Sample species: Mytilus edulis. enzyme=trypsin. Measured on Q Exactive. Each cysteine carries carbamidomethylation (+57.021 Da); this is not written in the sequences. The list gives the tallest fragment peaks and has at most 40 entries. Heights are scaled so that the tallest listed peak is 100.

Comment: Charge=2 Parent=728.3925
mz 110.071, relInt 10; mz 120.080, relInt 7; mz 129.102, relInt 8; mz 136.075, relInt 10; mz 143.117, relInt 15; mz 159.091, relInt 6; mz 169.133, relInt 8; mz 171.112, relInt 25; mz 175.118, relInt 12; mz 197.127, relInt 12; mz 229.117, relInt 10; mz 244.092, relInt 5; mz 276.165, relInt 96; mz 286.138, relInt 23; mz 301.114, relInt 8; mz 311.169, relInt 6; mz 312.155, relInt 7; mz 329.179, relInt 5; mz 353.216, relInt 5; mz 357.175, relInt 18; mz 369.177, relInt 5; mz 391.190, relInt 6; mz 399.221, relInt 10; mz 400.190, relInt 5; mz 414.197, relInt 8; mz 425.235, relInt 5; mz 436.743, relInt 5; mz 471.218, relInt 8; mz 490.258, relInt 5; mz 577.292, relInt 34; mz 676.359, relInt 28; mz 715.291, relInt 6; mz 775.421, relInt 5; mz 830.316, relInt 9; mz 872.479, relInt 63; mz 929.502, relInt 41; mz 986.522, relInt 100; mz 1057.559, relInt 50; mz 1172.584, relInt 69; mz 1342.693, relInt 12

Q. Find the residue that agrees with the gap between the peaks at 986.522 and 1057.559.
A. Gap 71.037: alanine (A), residue mass 71.037.

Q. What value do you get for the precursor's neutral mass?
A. 1454.770 Da, which is the difference m/z − 1.00728 multiplied by 2.

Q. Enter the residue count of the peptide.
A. Length: 15 residues.

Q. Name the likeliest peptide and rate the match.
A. IGIDAGGPVVSVDTR
Posterior probability: 99%

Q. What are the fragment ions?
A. 986.522 = y10+; 276.165 = y2+; 1172.584 = y12+; 872.479 = y8+; 1057.559 = y11+; 929.502 = y9+; 577.292 = y5+; 676.359 = y6+; 171.112 = b2+; 286.138 = GID internal; 357.175 = GIDA internal; 143.117 = a2+; 175.118 = y1+; 197.127 = PV internal; 1342.693 = y14+; 229.117 = ID internal; 399.221 = b4+; 169.133 = PV-CO internal; 301.114 = DAGG internal; 391.190 = y3+; 311.169 = GGPV internal; 775.421 = y7+; 244.092 = DAG internal; 436.743 = y8++; 490.258 = y4+; 353.216 = GPVV internal

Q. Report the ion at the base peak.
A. Peak m/z 986.522 -> y10+: the last 10 residues (GGPVVSVDTR), charge 1+.